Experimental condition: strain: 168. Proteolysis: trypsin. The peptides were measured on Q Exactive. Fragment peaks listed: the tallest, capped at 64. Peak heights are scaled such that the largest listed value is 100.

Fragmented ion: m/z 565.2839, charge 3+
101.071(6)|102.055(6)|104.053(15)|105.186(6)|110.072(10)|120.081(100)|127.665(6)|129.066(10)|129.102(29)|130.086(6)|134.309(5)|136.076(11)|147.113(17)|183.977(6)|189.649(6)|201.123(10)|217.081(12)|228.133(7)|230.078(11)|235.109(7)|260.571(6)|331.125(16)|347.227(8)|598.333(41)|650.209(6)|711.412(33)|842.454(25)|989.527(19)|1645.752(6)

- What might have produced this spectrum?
  #1 AGVTDNFFMIGGHSLK (0.99)

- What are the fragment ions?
  a2 = 101.071; immonium M = 104.053; immonium H = 110.072; immonium F = 120.081; b2 = 129.066; y1-H2O = 129.102; y1-NH3 = 130.086; y1 = 147.113; int VT = 201.123; int TD = 217.081; b3 = 228.133; int DN = 230.078; int TDN = 331.125; y3 = 347.227; y6 = 598.333; y7 = 711.412; y8 = 842.454; y9 = 989.527

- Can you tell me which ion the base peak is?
  The signal at m/z 120.081 is annotated immonium F: the immonium ion of phenylalanine.

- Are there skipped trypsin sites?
  There are none.

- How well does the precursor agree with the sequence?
  Referenced to the computed m/z of 565.2837, the error is +0.3 ppm.